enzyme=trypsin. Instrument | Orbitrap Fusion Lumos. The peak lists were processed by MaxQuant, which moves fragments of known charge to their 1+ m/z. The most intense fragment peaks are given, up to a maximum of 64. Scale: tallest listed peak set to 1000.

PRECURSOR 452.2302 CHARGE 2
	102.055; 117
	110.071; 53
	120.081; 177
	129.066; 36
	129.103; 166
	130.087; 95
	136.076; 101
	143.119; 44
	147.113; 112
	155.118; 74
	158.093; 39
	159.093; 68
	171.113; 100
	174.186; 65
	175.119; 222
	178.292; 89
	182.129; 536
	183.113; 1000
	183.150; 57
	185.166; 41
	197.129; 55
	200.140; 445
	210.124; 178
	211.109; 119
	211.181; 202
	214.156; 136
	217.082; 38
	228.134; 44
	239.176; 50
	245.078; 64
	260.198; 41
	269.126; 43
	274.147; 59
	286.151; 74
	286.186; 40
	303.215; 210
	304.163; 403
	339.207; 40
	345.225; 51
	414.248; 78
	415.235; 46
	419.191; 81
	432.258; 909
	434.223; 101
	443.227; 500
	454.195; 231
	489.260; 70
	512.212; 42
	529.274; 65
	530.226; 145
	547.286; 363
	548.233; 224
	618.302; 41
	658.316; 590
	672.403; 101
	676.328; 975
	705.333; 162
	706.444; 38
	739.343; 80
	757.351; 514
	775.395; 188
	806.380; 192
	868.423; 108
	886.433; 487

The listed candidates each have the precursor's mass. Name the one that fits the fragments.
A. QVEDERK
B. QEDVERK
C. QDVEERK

Answer: A

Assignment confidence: confident, 99%
Marked peaks: 102.06 -> immonium E, 129.10 -> y1-H2O, 130.09 -> y1-NH3, 147.11 -> y1, 200.14 -> a2, 210.12 -> b2-H2O, 211.11 -> b2-NH3, 217.08 -> int. ED-CO, 228.13 -> b2, 245.08 -> int. ED, 274.15 -> y4 2+, 286.15 -> int. ER, 286.19 -> y2-NH3, 303.22 -> y2, 414.25 -> y3-H2O, 415.24 -> y3-NH3, 432.26 -> y3, 443.23 -> precursor-H2O 2+, 454.20 -> b4-H2O, 529.27 -> y4-H2O, 530.23 -> int. EDER, 547.29 -> y4, 658.32 -> y5-H2O, 676.33 -> y5, 739.34 -> b6-H2O, 757.35 -> b6, 775.40 -> y6